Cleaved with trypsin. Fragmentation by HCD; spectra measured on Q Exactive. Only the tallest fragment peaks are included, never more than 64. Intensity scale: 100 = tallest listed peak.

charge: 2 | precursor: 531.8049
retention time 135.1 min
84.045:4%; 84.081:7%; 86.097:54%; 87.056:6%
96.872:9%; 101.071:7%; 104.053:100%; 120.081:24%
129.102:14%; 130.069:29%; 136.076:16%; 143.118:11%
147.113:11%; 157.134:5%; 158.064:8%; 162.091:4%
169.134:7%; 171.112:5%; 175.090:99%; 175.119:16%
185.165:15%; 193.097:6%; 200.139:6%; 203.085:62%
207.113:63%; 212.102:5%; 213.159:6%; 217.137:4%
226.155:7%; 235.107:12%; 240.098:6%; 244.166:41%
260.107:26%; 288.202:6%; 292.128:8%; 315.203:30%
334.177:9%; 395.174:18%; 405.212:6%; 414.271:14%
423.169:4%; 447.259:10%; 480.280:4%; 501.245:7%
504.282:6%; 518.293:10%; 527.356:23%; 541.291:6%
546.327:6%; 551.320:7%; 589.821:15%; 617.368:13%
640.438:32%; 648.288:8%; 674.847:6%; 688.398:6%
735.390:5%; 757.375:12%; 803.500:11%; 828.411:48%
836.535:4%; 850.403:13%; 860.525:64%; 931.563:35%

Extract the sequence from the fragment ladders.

The 2+ precursor at m/z 531.8049 corresponds to a neutral mass of 1061.595 Da.

The y series goes from the C-terminus, and its starting value is water plus a proton (19.018):
y1 147.113: +128.095 = K
y2 244.166: +97.053 = P
y3 315.203: +71.037 = A
y4 414.271: +99.068 = V
y5 527.356: +113.085 = L/I
y6 640.438: +113.082 = L/I
y7 803.500: +163.062 = Y
y8 860.525: +57.025 = G
y9 931.563: +71.038 = A
Last y ion to whole peptide (MH+): 131.04 = M

b ions: N-terminus first, starting mass one proton (1.007):
b2 203.085: +202.078 = a mass that would fit A + M, or D + S, or T + T
b3 260.107: +57.022 = G
b4 423.169: +163.062 = Y

The peptide assignment is MAGYILVAPK, for which the calculated mass is 1061.594 Da. The masses do not tell L from I, so that choice is not read from the ladders.

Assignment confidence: confident
Assignments: 147.113 [y1]; 244.166 [y2]; 315.203 [y3]; 414.271 [y4]; 527.356 [y5]; 640.438 [y6]; 803.500 [y7]; 860.525 [y8]; 931.563 [y9]; 203.085 [b2]; 260.107 [b3]; 423.169 [b4]; 129.102 [y1-18]; 226.155 [y2-18]; 175.090 [a2]; 395.174 [a4]; 143.118 [internal VA-28]; 171.112 [internal VA]; 185.165 [internal LV-28]; 213.159 [internal LV]; 292.128 [internal AGY]; 334.177 [internal GYI]; 405.212 [internal AGYI]; 447.259 [internal GYIL]; 84.081 [imm(K-17)]; 86.097 [imm(L/I)]; 104.053 [imm(M)]; 136.076 [imm(Y)]